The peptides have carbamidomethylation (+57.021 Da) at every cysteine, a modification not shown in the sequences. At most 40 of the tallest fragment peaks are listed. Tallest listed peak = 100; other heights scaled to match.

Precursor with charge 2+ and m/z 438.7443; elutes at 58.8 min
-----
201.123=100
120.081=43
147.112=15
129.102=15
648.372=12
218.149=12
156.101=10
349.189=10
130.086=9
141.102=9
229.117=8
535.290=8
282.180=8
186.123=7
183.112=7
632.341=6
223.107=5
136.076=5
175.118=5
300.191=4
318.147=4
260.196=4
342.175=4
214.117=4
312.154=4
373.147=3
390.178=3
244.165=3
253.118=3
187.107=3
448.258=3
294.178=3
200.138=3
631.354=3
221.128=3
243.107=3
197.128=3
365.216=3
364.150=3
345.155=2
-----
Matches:
#1 DILSVMAK (confident)
Modified residues: none | Chemical formula: C38H69N9O12S | Share of listed intensity explained: 60% | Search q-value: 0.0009 | From protein: Phosphorylase b kinase regulatory subunit alpha, liver isoform (Phka2, Q8BWJ3) | Location: 698-705
Fragment assignments:
- 129.10: y_1-H2O
- 130.09: y_1-NH3
- 147.11: y_1
- 187.11: internal SV
- 200.14: y_2-H2O
- 201.12: a_2
- 218.15: y_2
- 229.12: b_2
- 282.18: internal LSV-H2O
- 300.19: internal LSV
- 318.15: internal SVM
- 349.19: y_3
- 448.26: y_4
- 535.29: y_5
- 648.37: y_6

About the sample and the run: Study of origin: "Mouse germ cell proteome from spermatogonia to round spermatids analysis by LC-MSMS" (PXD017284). Taxon: Mus musculus. Sample conditions: material: male germ cells; fraction: fraction 3. Enzyme used for proteolysis: trypsin. Fragmentation: HCD; instrument: Q Exactive HF.